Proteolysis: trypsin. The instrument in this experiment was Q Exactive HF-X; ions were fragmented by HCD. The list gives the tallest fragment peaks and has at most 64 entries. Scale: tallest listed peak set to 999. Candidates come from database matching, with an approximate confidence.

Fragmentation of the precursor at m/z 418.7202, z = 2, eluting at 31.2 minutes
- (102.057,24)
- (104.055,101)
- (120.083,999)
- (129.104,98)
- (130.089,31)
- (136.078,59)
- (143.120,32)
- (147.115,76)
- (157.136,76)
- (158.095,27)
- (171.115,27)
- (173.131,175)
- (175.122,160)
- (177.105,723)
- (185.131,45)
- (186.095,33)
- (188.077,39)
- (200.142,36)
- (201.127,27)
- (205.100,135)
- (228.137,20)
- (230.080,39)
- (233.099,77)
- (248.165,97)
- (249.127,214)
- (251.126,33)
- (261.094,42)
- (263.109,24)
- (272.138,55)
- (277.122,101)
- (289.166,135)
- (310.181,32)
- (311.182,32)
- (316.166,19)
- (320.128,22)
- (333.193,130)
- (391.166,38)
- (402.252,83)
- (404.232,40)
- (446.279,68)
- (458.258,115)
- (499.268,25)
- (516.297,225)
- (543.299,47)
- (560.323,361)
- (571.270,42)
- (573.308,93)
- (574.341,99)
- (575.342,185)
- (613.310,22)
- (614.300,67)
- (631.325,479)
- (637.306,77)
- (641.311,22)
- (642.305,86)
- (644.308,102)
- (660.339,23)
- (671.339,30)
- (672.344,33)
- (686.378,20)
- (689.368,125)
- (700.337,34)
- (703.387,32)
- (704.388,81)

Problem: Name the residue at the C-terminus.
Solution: It is arginine (R).

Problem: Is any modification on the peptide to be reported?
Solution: The answer is no.

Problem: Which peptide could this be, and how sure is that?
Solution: FENIGTR
How sure: fairly high, 90%

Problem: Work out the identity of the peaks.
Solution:
y1+ +R 175.122
y3+ +GT 333.193
y4+ +I 446.279
y5+ +N 560.323
y6+ +E 689.368
b2+ +FE 277.122
b3+ +N 391.166
y1-NH3+ 158.095
y3-NH3+ 316.166
y5-NH3+ 543.299
y6-NH3+ 672.344
b6-H2O+ 644.308
a2+ 249.127
E immonium 102.057
F immonium 120.083